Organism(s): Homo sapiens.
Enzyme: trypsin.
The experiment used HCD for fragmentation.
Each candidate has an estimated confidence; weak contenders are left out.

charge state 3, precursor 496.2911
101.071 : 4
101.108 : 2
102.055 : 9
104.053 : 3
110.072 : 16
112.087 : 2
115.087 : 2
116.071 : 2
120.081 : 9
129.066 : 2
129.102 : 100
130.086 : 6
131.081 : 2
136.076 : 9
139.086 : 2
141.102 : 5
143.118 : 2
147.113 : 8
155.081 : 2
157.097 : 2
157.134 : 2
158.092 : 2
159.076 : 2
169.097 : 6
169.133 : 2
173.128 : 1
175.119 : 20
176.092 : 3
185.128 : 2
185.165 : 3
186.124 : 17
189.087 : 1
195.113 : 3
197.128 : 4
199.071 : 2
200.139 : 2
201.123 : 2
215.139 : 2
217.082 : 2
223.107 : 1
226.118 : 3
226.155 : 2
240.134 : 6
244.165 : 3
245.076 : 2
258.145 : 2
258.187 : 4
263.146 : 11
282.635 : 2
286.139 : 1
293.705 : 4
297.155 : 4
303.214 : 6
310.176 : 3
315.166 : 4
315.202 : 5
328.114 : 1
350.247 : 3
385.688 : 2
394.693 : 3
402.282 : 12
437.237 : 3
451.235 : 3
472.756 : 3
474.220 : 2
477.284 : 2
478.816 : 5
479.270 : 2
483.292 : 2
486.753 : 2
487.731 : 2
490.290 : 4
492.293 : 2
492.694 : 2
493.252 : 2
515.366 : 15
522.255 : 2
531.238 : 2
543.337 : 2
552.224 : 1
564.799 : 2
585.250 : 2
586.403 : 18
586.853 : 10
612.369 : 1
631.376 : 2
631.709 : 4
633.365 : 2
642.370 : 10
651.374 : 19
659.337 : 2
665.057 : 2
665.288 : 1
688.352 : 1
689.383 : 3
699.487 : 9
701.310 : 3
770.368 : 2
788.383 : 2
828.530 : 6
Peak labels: 175.119 (y1 +R), 303.214 (y2 +K), 402.282 (y3 +V), 515.366 (y4 +L), 258.187 (y4^2), 586.403 (y5 +A), 293.705 (y5^2), 699.487 (y6 +L), 350.247 (y6^2), 828.530 (y7 +E), 478.816 (y8^2 +K), 543.337 (y9^2 +E), 586.853 (y10^2 +S), 651.374 (y11^2 +E), 477.284 (y12^3 +K), 186.124 (b2 +GK), 315.166 (b3 +E), 531.238 (b5 +SE), 659.337 (b6 +K), 788.383 (b7 +E), 394.693 (b7^2), 451.235 (b8^2 +L), 486.753 (b9^2 +A), 158.092 (y1-NH3), 642.370 (y11-H2O^2), 169.097 (b2-NH3), 297.155 (b3-H2O), 770.368 (b7-H2O), 385.688 (b7-H2O^2), 490.290 (precursor-H2O^3), 474.220 (int. KESE), 101.108 (imm K), 102.055 (imm E), 112.087 (imm R-NH3)
Best candidate: GKESEKELALVKR
ID confidence: high
Chemical formula: C64H115N19O21 | Bond coverage: 12 of 12 | Protein match: Cation-dependent mannose-6-phosphate receptor (M6PR, P20645) | Location: 39-51 | Neutral mass: 1485.851 Da | Order not shown by the fragments: none